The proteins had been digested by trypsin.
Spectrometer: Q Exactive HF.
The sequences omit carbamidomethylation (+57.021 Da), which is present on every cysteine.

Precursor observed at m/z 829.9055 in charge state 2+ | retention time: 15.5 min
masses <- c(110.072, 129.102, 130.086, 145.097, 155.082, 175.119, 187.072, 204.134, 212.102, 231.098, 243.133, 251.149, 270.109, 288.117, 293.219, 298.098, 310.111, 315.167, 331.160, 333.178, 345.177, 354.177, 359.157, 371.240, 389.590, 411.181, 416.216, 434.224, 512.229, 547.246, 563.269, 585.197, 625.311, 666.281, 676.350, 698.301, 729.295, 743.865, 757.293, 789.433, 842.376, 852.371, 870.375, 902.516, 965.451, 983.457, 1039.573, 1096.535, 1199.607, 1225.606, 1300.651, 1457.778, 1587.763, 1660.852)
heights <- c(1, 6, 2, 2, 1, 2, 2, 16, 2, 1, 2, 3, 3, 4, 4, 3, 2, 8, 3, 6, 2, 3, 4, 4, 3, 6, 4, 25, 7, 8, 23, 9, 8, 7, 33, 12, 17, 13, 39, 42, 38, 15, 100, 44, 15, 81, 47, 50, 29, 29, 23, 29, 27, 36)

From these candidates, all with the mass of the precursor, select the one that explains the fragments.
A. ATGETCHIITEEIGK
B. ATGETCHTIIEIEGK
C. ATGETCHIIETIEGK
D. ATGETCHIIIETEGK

The answer is D. b and y ion matches: 13 for A, 10 for B, 14 for C and 17 for D.

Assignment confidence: 99%
Labelled peaks:
110.07	imm H
129.10	y(1)-H2O
130.09	y(1)-NH3
145.10	a(2)
155.08	b(2)-H2O
187.07	internal GE
204.13	y(2)
212.10	b(3)-H2O
231.10	internal ET
243.13	internal IE
251.15	internal HI
270.11	internal TGE-H2O
288.12	internal TGE
298.10	internal CH
315.17	y(3)-H2O
331.16	a(4)
333.18	y(3)
359.16	b(4)
411.18	internal CHI
416.22	y(4)-H2O
434.22	y(4)
512.23	internal TCHI
563.27	y(5)
676.35	y(6)
729.30	a(7)
743.87	y(13)++
757.29	b(7)
789.43	y(7)
842.38	a(8)
852.37	b(8)-H2O
870.38	b(8)
902.52	y(8)
965.45	b(9)-H2O
983.46	b(9)
1039.57	y(9)
1096.54	b(10)
1199.61	y(10)
1300.65	y(11)
1587.76	y(14)